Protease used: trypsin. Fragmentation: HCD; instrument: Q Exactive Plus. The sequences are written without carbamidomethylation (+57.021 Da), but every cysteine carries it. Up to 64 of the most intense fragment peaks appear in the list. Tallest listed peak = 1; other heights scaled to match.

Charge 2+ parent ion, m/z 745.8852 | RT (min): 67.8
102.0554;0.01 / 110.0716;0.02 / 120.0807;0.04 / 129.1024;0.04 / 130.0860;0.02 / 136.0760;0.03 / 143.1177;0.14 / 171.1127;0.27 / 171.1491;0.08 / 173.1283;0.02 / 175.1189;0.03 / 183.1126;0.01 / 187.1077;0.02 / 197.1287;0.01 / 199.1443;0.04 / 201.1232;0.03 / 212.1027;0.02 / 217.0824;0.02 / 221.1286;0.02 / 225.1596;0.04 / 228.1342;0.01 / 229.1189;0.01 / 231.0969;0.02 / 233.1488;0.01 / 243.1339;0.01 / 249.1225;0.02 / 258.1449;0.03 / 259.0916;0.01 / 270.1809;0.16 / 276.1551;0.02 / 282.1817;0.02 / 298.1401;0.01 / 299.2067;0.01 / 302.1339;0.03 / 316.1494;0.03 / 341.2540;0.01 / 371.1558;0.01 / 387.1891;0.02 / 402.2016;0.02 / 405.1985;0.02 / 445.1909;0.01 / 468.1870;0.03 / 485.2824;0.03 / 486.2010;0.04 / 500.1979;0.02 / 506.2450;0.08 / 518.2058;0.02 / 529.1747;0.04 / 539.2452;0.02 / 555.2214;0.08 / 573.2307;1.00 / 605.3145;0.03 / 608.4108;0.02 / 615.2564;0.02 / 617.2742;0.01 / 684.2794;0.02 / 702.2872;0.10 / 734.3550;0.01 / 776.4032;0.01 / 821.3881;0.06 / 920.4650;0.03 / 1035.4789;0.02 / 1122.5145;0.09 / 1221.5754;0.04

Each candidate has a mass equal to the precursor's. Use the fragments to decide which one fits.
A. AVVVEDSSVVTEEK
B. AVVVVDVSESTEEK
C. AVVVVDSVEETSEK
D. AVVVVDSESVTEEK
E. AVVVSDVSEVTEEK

AVVVSDVSEVTEEK (E).

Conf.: 0.99
Annotated peaks: 171.1127 -> b2; 270.1809 -> b3; 143.1177 -> a2; 1122.5145 -> y10; 506.2450 -> y4; 821.3881 -> y7; 129.1024 -> y1-H2O; 1221.5754 -> y11; 920.4650 -> y8; 605.3145 -> y5; 302.1339 -> internal VSD; 316.1494 -> internal VSE; 258.1449 -> y2-H2O; 276.1551 -> y2; 387.1891 -> y3-H2O; 405.1985 -> y3; 1035.4789 -> y9; 130.0860 -> y1-NH3; 734.3550 -> y6; 298.1401 -> internal VSE-H2O; 102.0554 -> Imm-E